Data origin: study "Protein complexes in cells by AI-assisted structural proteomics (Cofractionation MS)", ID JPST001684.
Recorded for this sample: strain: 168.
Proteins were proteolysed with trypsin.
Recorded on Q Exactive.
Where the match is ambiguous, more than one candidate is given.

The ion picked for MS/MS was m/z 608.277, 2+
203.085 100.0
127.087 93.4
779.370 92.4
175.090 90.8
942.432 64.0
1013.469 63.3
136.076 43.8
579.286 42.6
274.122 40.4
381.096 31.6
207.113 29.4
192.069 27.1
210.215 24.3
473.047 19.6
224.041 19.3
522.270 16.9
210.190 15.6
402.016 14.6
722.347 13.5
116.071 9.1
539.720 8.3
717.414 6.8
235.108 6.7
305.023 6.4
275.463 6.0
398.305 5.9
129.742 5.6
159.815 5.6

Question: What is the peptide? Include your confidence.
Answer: AMAYGE(+14.02)GPSYR
Estimated confidence: strong

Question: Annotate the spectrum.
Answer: 136.076 [imm(Y)]; 175.090 [a2+]; 203.085 [b2+]; 207.113 [internal AY-CO]; 235.108 [internal AY]; 274.122 [b3+]; 522.270 [y4+]; 579.286 [y5+]; 722.347 [y6+]; 779.370 [y7+]; 942.432 [y8+]; 1013.469 [y9+]

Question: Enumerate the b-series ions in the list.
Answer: b2 and b3.

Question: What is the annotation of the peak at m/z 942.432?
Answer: For m/z 942.432, the assignment is y8+: the last 8 residues (YGEGPSYR), charge 1+.